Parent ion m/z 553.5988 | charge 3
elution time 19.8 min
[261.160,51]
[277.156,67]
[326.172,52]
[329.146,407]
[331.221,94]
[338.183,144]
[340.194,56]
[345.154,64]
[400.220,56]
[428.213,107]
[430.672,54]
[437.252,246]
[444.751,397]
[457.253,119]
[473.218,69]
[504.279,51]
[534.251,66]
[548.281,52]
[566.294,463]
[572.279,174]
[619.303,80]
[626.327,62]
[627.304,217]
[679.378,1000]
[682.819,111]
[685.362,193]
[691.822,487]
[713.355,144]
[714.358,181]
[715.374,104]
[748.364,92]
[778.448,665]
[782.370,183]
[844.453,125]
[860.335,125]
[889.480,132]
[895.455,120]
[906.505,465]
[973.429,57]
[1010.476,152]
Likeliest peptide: YIESVYMPTEDRR (90%)
Precursor error: -1.5 ppm | Bond coverage: 5 of 12 | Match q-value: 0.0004 | Protein: Dual-specificity RNA methyltransferase RlmN 2 (rlmN2, Q1D6I6) | Protein positions: 111-123 | Organism: Myxococcus xanthus | Precursor neutral mass: 1657.775 Da
Interpreted peaks:
* 331.221 = y2
* 534.251 = y8(2+)
* 627.304 = y10(2+)
* 691.822 = y11(2+)
* 748.364 = y12(2+)
* 277.156 = b2
* 682.819 = y11-18(2+)
Likely interfering peptide: AEQVLEVYR/2 at m/z 553.80, with b3 329.146, y2 338.183, b4 428.213, y3 437.252, y4 566.294, y5 679.378, y6 778.448, y7 906.505

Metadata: Sample organism: Myxococcus xanthus DK 1622. Recorded for this sample: strain: DK1622 background; material: cells. The enzyme used for digestion was trypsin. Data were collected with HCD fragmentation on Orbitrap Exploris 480.